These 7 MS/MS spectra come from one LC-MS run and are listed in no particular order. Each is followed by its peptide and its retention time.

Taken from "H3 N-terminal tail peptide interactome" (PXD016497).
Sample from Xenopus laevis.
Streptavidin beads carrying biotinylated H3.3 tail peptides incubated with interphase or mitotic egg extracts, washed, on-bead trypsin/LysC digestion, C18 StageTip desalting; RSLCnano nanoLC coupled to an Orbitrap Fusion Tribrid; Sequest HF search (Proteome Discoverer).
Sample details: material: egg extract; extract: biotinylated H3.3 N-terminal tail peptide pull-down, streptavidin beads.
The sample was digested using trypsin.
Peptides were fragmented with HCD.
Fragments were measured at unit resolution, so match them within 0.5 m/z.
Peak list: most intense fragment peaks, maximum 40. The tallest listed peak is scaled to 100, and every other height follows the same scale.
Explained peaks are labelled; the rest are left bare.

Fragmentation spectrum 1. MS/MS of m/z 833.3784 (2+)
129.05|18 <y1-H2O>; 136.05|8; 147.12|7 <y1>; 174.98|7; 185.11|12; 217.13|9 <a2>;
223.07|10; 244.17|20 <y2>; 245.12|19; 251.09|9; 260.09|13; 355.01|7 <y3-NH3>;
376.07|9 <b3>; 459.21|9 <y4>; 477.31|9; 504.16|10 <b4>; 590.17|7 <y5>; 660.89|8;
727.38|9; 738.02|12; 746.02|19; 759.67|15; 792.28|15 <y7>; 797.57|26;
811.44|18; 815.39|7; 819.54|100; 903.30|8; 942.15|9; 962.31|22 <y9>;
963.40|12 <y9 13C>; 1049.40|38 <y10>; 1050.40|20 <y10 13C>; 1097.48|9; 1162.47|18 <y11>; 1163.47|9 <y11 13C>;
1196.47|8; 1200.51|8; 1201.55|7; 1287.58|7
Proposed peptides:
- DEMQLSGISDMSQPK [99%]
Recorded at 58.5 min

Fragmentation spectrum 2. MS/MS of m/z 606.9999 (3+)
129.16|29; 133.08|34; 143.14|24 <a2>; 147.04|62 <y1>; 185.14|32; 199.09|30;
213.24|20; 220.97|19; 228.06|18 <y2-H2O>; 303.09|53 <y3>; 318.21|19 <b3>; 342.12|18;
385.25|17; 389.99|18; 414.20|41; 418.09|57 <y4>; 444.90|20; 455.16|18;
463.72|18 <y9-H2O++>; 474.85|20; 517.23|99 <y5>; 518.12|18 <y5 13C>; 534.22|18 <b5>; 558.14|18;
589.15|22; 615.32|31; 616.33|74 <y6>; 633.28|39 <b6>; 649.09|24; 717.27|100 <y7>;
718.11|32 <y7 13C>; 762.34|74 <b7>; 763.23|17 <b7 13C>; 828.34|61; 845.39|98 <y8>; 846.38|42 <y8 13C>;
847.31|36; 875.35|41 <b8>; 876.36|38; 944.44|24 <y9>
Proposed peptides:
- LGFSEVELVQTVVDGVK [99%]
Recorded at 103.1 min

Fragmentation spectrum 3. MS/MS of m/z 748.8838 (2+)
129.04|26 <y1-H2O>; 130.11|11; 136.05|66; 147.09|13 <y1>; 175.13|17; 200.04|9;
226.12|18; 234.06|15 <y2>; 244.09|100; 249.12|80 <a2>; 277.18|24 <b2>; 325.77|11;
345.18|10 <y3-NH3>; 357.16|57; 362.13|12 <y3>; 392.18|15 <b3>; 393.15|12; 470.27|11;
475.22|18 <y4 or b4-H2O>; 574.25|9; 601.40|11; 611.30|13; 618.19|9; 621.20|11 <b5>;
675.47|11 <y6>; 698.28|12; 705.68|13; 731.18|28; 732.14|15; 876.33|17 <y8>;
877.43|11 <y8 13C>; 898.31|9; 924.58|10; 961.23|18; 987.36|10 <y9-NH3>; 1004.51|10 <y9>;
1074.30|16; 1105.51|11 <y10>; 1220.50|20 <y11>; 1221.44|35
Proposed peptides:
- YLDTQNSSLLQSK [99%]
Recorded at 37.4 min

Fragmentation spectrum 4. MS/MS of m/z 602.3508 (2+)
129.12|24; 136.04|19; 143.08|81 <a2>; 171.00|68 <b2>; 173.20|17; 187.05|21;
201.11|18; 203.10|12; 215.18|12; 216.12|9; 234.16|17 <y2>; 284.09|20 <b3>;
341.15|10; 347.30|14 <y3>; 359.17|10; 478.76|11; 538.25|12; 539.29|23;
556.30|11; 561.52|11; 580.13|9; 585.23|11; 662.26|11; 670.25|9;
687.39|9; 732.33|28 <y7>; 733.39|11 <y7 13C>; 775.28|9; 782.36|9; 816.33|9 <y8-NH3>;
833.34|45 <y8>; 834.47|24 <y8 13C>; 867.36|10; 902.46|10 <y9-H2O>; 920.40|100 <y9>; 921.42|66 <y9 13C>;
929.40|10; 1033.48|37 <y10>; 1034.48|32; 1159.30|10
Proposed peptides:
- AVISTGNTLLSK [99%]
Recorded at 38.3 min

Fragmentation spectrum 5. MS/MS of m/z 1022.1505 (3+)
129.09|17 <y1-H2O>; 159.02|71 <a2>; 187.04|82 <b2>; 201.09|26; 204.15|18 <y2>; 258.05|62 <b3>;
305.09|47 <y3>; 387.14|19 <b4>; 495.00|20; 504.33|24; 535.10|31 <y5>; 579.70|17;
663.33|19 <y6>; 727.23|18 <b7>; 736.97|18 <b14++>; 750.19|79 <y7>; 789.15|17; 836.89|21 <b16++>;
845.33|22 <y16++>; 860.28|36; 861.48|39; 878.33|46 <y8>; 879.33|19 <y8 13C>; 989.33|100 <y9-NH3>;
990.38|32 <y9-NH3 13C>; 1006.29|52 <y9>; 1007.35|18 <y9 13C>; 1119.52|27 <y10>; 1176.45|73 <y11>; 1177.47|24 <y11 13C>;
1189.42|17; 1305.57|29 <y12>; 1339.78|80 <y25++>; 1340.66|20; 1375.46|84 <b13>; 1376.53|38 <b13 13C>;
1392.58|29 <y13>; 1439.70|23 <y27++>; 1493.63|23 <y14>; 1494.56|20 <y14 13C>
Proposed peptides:
- SVAEPENPDHVAEPVTSEGLQQSQTETGK [99%]
Recorded at 38.5 min

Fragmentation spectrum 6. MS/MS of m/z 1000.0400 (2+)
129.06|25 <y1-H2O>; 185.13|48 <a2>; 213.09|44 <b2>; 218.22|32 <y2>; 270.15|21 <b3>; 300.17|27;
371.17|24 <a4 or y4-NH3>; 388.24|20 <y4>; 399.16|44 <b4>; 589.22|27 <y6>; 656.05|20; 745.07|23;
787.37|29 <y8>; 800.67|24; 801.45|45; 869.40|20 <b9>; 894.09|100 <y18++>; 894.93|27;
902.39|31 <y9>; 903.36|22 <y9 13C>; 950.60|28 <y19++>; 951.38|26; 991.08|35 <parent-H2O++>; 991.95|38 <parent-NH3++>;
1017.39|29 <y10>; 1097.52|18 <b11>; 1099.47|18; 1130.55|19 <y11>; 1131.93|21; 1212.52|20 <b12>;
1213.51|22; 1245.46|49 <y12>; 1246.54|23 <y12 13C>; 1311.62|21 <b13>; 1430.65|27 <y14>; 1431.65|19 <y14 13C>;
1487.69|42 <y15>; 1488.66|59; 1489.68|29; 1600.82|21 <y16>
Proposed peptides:
- VIGELGGKDLDDVVNSGLAK [99%]
Recorded at 63.9 min

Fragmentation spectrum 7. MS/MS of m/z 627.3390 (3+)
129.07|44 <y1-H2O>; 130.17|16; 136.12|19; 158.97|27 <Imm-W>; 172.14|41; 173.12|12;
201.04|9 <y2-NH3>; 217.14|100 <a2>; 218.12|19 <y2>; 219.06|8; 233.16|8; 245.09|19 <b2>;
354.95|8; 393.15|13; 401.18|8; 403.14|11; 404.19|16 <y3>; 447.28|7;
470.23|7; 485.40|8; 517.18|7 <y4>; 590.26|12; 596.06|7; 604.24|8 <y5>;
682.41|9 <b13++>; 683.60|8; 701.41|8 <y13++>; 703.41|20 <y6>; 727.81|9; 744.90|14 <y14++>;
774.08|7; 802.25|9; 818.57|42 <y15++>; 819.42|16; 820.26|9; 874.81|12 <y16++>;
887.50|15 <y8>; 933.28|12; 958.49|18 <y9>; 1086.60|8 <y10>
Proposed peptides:
- MIFSDAEKAAIVSLWAK [99%]
Recorded at 87.0 min